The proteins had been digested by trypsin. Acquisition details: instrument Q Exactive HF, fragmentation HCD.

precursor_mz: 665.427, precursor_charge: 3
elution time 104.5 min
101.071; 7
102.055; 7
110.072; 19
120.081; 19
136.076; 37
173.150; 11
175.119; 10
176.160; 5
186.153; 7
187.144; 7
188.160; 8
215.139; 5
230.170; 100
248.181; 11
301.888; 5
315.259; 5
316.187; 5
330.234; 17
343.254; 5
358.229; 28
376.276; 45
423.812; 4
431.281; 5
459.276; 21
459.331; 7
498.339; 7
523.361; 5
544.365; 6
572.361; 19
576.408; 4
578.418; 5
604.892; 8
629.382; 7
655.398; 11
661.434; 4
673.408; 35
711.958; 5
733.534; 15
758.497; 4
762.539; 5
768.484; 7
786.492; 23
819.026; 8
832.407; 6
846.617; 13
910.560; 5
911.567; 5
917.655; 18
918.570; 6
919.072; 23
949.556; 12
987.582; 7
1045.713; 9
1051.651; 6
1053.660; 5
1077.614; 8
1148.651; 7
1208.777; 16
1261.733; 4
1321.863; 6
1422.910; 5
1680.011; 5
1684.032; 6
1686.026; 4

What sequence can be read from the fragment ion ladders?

The uncharged mass of the precursor at m/z 665.427 (3+) is 1993.259 Da.

y-ion ladder, read starting at the C-terminus, from H2O plus a proton (19.018):
y1 376.276: +357.258 = K(+229.16)
y2 733.534: +357.258 = K(+229.16)
y3 846.617: +113.083 = L/I
y4 917.655: +71.038 = A
y5 1045.713: +128.058 = Q
y6 1208.777: +163.064 = Y
y7 1321.863: +113.086 = L/I
y8 1422.910: +101.047 = T
End of the y ladder to MH+: 571.36 = tentatively R + W, after taking off the terminal +229.16, order unknown

b ladder, read from the N-terminal end, beginning with a proton (1.007):
b1 358.229: +357.222 = Q with the terminal +229.16
b2 459.276: +101.047 = T
b3 572.361: +113.085 = L/I
b4 673.408: +101.047 = T
b5 786.492: +113.084 = L/I
b6 949.556: +163.064 = Y
b7 1077.614: +128.058 = Q
b8 1148.651: +71.037 = A
b9 1261.733: +113.082 = L/I
Taking water and the last b ion from MH+ leaves 714.52 = maybe K(+229.16) + K(+229.16)

[TMT6plex]-QTLTIYQALK[TMT6plex]K[TMT6plex] matches; calculated mass 1993.254 Da. Telling L from I takes more than these masses.

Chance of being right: 99%
Fragment assignments: y1 at 376.276, y2 at 733.534, y3 at 846.617, y3²⁺ at 423.812, y4 at 917.655, y4²⁺ at 459.331, y5 at 1045.713, y5²⁺ at 523.361, y6 at 1208.777, y6²⁺ at 604.892, y7 at 1321.863, y7²⁺ at 661.434, y8 at 1422.910, y8²⁺ at 711.958, y10²⁺ at 819.026, b1 at 358.229, b2 at 459.276, b3 at 572.361, b4 at 673.408, b5 at 786.492, b6 at 949.556, b7 at 1077.614, b8 at 1148.651, b9 at 1261.733, b4-H2O at 655.398, b5-H2O at 768.484, a1 at 330.234, a2 at 431.281, a3 at 544.365, a5 at 758.497, TL-CO internal at 187.144, TL internal at 215.139, TLT internal at 316.187, Imm-Q at 101.071, Imm-Y at 136.076, whole tag at 230.170